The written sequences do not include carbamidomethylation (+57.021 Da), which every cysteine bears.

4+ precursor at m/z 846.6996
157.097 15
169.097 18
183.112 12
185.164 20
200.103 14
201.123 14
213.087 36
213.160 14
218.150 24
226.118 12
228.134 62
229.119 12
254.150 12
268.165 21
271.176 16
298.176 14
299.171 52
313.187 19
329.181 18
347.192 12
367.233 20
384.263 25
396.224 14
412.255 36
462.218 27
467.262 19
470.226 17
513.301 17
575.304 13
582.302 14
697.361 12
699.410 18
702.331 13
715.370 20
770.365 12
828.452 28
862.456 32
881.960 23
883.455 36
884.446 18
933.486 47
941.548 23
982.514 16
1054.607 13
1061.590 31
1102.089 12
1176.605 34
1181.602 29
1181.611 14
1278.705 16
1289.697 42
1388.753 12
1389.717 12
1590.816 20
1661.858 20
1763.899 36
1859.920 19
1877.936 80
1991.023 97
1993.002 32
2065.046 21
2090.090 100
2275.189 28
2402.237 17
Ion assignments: 218.150 [y2+ +AK] | 347.192 [y3+ +E] | 462.218 [y4+ +D] | 575.304 [y5+ +I] | 862.456 [y8+ +SSL] | 933.486 [y9+ +A] | 1061.590 [y10+ +K] | 1176.605 [y11+ +D] | 1289.697 [y12+ +L] | 1388.753 [y13+ +V] | 1590.816 [y15+ +SD] | 1661.858 [y16+ +A] | 881.960 [y17++ +T] | 1877.936 [y18+ +D] | 1991.023 [y19+ +L] | 2090.090 [y20+ +V] | 697.361 [y20+++] | 1102.089 [y21++ +I] | 2402.237 [y23+ +QA] | 157.097 [b2+ +GV] | 228.134 [b3+ +A] | 299.171 [b4+ +A] | 412.255 [b5+ +L] | 513.301 [b6+ +T] | 715.370 [b8+ +SD] | 883.455 [b10+ +PA] | 982.514 [b11+ +V] | 1181.611 [b13+ +QA] | 201.123 [y2-NH3+] | 329.181 [y3-H2O+] | 1859.920 [y18-H2O+] | 271.176 [a4+] | 384.263 [a5+] | 169.097 [int. PA] | 185.164 [int. IV-CO] | 200.103 [int. QA] | 213.087 [int. DP] | 213.160 [int. IV] | 229.119 [int. LD] | 268.165 [int. PAV] | 313.187 [int. QAI] | 396.224 [int. PAVQ] | 467.262 [int. PAVQA]
Sequence: GVAALTSDPAVQAIVLDTASDVLDKASSLIDEAK 0.99
Mods: none
Precursor error: -0.8 ppm
Explained intensity: 75%
Protein: Talin 1 (Tln1, A0A8C2QN44)
Residues: 1137-1170
Taxon: Cricetulus griseus
Residues whose order the peaks leave open: G1-V2, S7-D8, P9-A10, Q12-A13, S20-D21, S27-L29, A33-K34

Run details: This sample is of Cricetulus griseus origin. The study asks why mutant Chinese hamster ovary cells (CHO-MG) take up less polyamine and resist the polyamine synthesis inhibitor MGBG. Label-free membrane proteomics compared four biological replicates each of wild-type CHO and CHO-MG cells, alongside genome sequencing and knockdown or complementation of ATP13A3. Experimental condition: strain: CHO cells; material: cells; extract: membrane fraction. Proteins were subjected to digestion with trypsin. Acquired on Q Exactive HF. Fragment m/z values are singly charged equivalents where a charge could be assigned, and as recorded otherwise.